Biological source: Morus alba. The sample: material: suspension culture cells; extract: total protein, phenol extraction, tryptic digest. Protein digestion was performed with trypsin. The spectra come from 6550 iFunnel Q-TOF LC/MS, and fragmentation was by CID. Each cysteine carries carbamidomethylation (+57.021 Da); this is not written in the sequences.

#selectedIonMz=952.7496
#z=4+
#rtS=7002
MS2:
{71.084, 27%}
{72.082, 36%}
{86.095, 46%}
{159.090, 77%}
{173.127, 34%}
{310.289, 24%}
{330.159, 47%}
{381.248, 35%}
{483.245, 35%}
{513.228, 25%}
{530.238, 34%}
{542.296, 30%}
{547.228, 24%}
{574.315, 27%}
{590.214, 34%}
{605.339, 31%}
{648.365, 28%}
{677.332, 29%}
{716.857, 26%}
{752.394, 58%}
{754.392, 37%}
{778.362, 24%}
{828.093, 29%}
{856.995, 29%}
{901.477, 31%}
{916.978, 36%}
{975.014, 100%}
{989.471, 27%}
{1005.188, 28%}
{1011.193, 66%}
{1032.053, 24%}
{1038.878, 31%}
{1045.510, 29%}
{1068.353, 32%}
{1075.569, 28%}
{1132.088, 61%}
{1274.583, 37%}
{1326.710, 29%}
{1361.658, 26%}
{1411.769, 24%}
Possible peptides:
  SLTEAFKPLGISDWNSIFWIAHPGGPAILDQVEAK, low
Labelled peaks: y(18)^2 975.01, imm W 159.09, y(28)^3 1011.19, y(21)^2 1132.09, y(3)-NH3 330.16, imm L/I 86.10, imm V 72.08, int(PLGI) 381.25, a(2) 173.13, y(17)^2 901.48, y(10)^2 542.30, y(5) 574.32